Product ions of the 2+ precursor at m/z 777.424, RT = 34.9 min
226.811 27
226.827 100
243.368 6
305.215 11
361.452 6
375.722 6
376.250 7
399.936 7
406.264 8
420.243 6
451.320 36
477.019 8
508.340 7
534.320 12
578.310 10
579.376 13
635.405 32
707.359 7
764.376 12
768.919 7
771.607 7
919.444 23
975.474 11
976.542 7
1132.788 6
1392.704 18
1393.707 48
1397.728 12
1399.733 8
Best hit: [+304.2071]-ASDQ[+0.9840]GPNAGK[+304.2071]
Probability: 98%
PTMs: a TMTpro tag on the N-terminus, deamidation on Q4 and a TMTpro tag on K10 | Formula: C53[13C]14H110N14[15N]4O23 | Calculated mass: 1552.8342 Da | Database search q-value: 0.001 | Precursor neutral mass: 1552.833 Da
Assigned peaks: y1 451.32, y2 508.34, y3 579.38, y7 976.54, b1 376.25, b3 578.31, b4 707.36, b5 764.38, b7 975.47, prec-NH3^2 768.92, whole tag 305.22

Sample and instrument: The sample was digested using trypsin. Instrument | Orbitrap Fusion Lumos.